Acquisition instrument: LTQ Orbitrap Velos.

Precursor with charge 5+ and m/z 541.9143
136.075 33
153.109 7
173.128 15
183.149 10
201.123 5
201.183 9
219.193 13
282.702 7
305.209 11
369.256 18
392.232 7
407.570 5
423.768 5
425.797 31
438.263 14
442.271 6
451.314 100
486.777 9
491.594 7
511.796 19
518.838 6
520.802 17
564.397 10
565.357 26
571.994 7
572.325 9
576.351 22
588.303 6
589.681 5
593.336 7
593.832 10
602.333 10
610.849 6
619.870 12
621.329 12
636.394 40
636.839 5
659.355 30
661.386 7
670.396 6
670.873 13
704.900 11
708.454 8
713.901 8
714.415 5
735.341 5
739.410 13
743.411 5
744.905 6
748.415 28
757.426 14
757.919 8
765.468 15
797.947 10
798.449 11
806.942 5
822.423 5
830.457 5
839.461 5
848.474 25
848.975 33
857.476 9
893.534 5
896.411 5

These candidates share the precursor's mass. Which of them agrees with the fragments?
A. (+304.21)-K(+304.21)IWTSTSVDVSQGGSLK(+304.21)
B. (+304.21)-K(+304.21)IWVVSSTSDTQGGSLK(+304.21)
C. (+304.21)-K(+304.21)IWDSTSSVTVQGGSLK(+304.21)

Candidate C.

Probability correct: 99%
Matched peaks: 173.13 [internal VT-CO], 201.12 [internal VT], 282.70 [y2++], 305.21 [intact tag], 369.26 [b1++], 425.80 [b2++], 438.26 [y6-H2O++], 451.31 [y1], 518.84 [b3++], 564.40 [y2], 576.35 [b4++], 610.85 [b5-H2O++], 619.87 [b5++], 661.39 [b6-H2O++], 670.40 [b6++], 704.90 [b7-H2O++], 708.45 [y4], 713.90 [b7++], 748.42 [b8-H2O++], 757.43 [b8++], 757.92 [b8++ isotope], 765.47 [y5], 797.95 [b9-H2O++], 798.45 [b9-NH3++], 806.94 [b9++], 848.47 [b10-H2O++], 848.98 [b10-NH3++], 857.48 [b10++], 893.53 [y6]